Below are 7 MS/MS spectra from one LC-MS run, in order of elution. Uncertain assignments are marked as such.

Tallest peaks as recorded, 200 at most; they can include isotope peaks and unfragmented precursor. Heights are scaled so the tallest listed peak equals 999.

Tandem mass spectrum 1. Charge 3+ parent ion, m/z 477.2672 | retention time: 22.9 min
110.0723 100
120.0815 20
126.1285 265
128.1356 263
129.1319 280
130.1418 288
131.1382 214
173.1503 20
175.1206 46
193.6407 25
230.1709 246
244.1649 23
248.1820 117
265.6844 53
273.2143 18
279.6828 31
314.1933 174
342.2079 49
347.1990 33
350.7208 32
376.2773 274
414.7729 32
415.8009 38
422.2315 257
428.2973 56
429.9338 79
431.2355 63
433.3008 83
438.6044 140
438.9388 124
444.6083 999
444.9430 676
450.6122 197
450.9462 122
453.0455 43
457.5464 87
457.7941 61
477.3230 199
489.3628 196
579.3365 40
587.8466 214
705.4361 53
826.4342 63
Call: [TMT6plex]-RTAS[Phospho]TDLK[TMT6plex]
P(correct): 0.98
Peak labels:
444.6083: precursor-H3PO4+++
444.9430: precursor-H3PO4+++ M+1
130.1418: tag reporter
129.1319: tag reporter
376.2773: y1
126.1285: tag reporter
128.1356: tag reporter
422.2315: b6-H3PO4++
230.1709: whole tag
131.1382: tag reporter
489.3628: y2
314.1933: b4-H3PO4++
705.4361: y4
279.6828: b3++
193.6407: b1++
244.1649: b2++

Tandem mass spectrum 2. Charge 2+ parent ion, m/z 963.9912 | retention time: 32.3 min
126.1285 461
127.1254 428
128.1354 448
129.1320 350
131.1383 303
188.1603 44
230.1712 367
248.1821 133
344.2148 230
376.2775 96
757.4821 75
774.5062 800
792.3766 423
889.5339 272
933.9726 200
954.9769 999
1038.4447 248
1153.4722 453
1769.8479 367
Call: [TMT6plex]-NFGEDMDDERLK[TMT6plex]
P(correct): 0.90
Peak labels:
954.9769: precursor-H2O++
774.5062: y4
126.1285: tag reporter
1153.4722: b8
128.1354: tag reporter
127.1254: tag reporter
792.3766: b5
230.1712: whole tag
129.1320: tag reporter
131.1383: tag reporter
889.5339: y5
1038.4447: b7
344.2148: b1
376.2775: y1
757.4821: y4-NH3

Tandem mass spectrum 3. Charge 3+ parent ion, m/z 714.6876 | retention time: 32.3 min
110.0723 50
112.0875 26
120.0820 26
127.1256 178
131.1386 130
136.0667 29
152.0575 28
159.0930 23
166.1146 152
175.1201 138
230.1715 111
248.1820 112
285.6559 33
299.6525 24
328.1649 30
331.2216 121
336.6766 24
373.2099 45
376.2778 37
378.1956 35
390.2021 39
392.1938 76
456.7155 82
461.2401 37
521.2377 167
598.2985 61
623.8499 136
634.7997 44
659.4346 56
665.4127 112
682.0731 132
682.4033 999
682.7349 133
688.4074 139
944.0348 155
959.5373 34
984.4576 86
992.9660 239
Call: [TMT6plex]-C[Carbamidomethyl]AHGQEELNEWLDRR
P(correct): 0.99
Peak labels:
127.1256: tag reporter
521.2377: b7++
166.1146: y2++
175.1201: y1
131.1386: tag reporter
331.2216: y2
230.1715: whole tag
456.7155: b6++
392.1938: b5++
598.2985: b3
110.0723: immonium H
373.2099: y5++
634.7997: b9++
390.2021: b1
461.2401: b2
328.1649: b4++
112.0875: immonium R-NH3
299.6525: b3++
159.0930: immonium W

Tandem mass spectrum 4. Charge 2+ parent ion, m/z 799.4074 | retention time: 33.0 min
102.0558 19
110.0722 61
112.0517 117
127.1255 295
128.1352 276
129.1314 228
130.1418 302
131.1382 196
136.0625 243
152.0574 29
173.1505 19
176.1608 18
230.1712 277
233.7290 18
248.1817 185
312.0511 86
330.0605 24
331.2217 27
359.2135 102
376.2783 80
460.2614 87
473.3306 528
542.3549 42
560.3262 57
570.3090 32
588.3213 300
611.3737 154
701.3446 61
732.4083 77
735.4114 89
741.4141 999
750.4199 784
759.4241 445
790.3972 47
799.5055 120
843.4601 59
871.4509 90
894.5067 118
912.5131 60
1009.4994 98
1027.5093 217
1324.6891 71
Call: [TMT6plex]-ETQPWSS[Phospho]PK[TMT6plex]
P(correct): 0.95
Peak labels:
750.4199: precursor-H3PO4++
473.3306: y2
130.1418: tag reporter
588.3213: b3
127.1255: tag reporter
230.1712: whole tag
128.1352: tag reporter
129.1314: tag reporter
1027.5093: b7-H3PO4
131.1382: tag reporter
359.2135: b1
871.4509: b5
460.2614: b2
376.2783: y1
912.5131: y6-H3PO4
843.4601: a5
560.3262: a3
790.3972: precursor-H2O++
542.3549: y3-H3PO4
570.3090: b3-H2O
331.2217: a1
102.0558: immonium E

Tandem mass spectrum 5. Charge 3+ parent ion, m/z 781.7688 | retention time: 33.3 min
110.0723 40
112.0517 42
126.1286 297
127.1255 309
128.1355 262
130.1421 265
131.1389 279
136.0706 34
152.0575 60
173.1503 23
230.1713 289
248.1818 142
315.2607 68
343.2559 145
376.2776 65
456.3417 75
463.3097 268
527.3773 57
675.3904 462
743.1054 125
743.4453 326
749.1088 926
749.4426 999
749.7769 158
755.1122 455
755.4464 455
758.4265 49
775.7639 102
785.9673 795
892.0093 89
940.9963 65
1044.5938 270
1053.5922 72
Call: [TMT6plex]-ILATDVSSK[TMT6plex]NT[Phospho]PDSK[TMT6plex]
P(correct): 0.90
Next best: [TMT6plex]-ILATDVS[Phospho]SK[TMT6plex]NTPDSK[TMT6plex], 0.05
Same sequence; the site is what is uncertain.
Peak labels for the first candidate:
749.4426: precursor-H3PO4+++ M+1
749.1088: precursor-H3PO4+++
785.9673: b11-H3PO4++
675.3904: y4
127.1255: tag reporter
126.1286: tag reporter
230.1713: whole tag
131.1389: tag reporter
463.3097: y2
130.1421: tag reporter
128.1355: tag reporter
749.7769: precursor-H3PO4+++ M+2
343.2559: b1
775.7639: precursor-H2O+++
892.0093: b13-H3PO4++
456.3417: b2
315.2607: a1
940.9963: b13++
376.2776: y1
527.3773: b3
758.4265: y5-H3PO4

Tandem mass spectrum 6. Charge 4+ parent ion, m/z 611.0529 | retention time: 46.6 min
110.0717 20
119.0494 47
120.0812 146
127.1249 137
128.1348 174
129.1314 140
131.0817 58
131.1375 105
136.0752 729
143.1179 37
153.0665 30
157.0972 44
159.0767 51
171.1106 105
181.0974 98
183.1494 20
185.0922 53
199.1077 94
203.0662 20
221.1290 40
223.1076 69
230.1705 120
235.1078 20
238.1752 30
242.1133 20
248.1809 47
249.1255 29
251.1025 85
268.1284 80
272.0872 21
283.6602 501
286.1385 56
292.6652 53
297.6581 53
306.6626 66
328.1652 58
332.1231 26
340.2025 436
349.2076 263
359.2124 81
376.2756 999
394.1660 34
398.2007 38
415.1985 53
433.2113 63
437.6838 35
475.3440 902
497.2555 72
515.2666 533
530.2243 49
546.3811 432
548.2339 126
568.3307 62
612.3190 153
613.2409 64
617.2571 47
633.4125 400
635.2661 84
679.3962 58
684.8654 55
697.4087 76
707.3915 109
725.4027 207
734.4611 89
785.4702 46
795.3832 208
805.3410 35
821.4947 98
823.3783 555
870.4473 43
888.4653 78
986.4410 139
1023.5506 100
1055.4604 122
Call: [TMT6plex]-ESS[Phospho]PLYSPTFSDSTSAVK[TMT6plex]
P(correct): 0.65
Next best: [TMT6plex]-ES[Phospho]SPLYSPTFSDSTSAVK[TMT6plex], 0.35
Same sequence; the site is what is uncertain.
Peak labels for the first candidate:
376.2756: y1
475.3440: y2
136.0752: immonium Y
823.3783: b5
515.2666: b3-H3PO4
546.3811: y3
633.4125: y4
795.3832: a5
725.4027: b5-H3PO4
128.1348: tag reporter
120.0812: immonium F
129.1314: tag reporter
986.4410: b6
127.1249: tag reporter
548.2339: internal PTFSD
1055.4604: b7-H2O
230.1705: whole tag
131.1375: tag reporter
1023.5506: y8
821.4947: y6
181.0974: internal PT-H2O
199.1077: internal PT
734.4611: y5
251.1025: internal YS
635.2661: internal PTFSDS
359.2124: b1
268.1284: internal SPT-H2O
888.4653: b6-H3PO4
223.1076: internal YS-CO
613.2409: b3
131.0817: internal SA-CO
286.1385: internal SPT
684.8654: y11++
185.0922: internal SP
159.0767: internal SA
157.0972: internal SP-CO
221.1290: internal TF-CO
238.1752: y2++
249.1255: internal TF
203.0662: internal SD
235.1078: internal FS

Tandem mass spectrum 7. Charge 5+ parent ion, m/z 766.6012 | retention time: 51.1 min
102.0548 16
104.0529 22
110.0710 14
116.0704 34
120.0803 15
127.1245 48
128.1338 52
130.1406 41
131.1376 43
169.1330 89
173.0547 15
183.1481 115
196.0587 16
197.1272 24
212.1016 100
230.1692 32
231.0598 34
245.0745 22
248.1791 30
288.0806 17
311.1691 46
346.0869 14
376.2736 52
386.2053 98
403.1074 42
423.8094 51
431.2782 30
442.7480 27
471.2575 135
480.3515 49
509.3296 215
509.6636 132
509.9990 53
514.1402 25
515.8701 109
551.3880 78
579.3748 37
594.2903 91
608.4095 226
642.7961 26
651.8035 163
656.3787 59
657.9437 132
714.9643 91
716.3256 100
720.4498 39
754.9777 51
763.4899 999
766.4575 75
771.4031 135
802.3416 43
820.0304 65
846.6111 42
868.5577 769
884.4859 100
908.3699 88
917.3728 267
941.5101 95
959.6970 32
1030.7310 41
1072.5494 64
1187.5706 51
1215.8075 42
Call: [TMT6plex]-TM[Oxidation]LEDLGMDDEGDDDPVPLPNVNAAILK[TMT6plex]K[TMT6plex]
P(correct): 0.55
Next best: [TMT6plex]-TMLEDLGM[Oxidation]DDEGDDDPVPLPNVNAAILK[TMT6plex]K[TMT6plex], 0.35
Same sequence; the site is what is uncertain.
Peak labels for the first candidate:
763.4899: y10++
868.5577: y12++
608.4095: y7++
509.3296: y10+++
771.4031: b5-CH4SO
509.6636: y10+++ M+1
657.9437: y8++
515.8701: y5++
212.1016: internal PN
884.4859: b6-CH4SO
941.5101: b7-CH4SO
714.9643: y9++
169.1330: internal PV-CO
551.3880: y6++
820.0304: y11++
1072.5494: b8-CH4SO
656.3787: b4-CH4SO
509.9990: y10+++ M+2
376.2736: y1
128.1338: tag reporter
423.8094: y3++
1187.5706: b9-CH4SO
754.9777: y10-NH3++
480.3515: y4++
127.1245: tag reporter
311.1691: internal PNV
131.1376: tag reporter
846.6111: y3
403.1074: internal GDDD
1215.8075: y7
130.1406: tag reporter
1030.7310: y5
579.3748: y12+++
231.0598: internal DD
959.6970: y4
230.1692: whole tag
197.1272: internal PV
104.0529: immonium M
245.0745: internal ED
288.0806: internal GDD
102.0548: immonium E
173.0547: internal GD
346.0869: internal DDD

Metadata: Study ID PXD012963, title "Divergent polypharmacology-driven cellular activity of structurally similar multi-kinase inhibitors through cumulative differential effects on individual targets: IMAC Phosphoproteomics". Source species: Homo sapiens. The study compares two structurally related multi-kinase inhibitors, foretinib and cabozantinib, in lung cancer cells to explain their different anticancer activity. This dataset holds IMAC phosphoproteomics of H1155 cells treated with either drug or DMSO in duplicate, with all six samples combined in one TMT 6-plex pool and split into fractions. H1155 cells treated 3 h with 1 µM drug or DMSO; TMT 6-plex labelling, basic pH reversed-phase fractionation into 12 fractions, IMAC phosphopeptide enrichment; nano C18 LC, 120 min gradient, Q Exactive Plus data-dependent MS/MS. Recorded for this sample: strain: NCI-H1155; material: cells; health: lung cancer cell line; dose: 1 µM; time: 3 h; extract: IMAC phosphopeptide enrichment; tmt channels: DMSO vehicle, foretinib, cabozantinib (duplicates each). Enzyme: trypsin.